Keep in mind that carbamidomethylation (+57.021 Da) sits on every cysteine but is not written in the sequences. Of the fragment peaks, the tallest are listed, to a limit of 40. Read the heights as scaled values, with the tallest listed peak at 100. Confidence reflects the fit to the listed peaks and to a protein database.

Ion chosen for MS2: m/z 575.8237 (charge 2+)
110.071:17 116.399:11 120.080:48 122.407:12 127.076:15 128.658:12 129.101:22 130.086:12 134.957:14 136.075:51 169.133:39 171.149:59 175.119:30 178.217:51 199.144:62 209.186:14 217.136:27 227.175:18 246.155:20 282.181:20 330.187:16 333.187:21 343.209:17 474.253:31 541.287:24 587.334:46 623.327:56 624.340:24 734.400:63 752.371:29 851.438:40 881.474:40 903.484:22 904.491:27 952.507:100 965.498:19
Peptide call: VVAFFIMPAR, probability 0.99
PTMs: none
Chemical formula: C56H87N13O11S
Explained intensity: 46%
Taxon: Homo sapiens
Residues whose order the peaks leave open: none
Assignments: 175.119 y1 +R | 246.155 y2 +A | 343.209 y3 +P | 474.253 y4 +M | 587.334 y5 +I | 734.400 y6 +F | 881.474 y7 +F | 952.507 y8 +A | 199.144 b2 +VV | 171.149 a2 | 120.080 immonium F

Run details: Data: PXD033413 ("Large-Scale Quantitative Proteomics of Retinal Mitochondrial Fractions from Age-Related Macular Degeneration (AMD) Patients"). organism=Homo sapiens. Sample details: material: retinal pigment epithelium, organelle-enriched fraction; clinical group: early AMD (Minnesota Grading System stage 2). The peptides result from digestion with trypsin. Recorded on Orbitrap Fusion Lumos.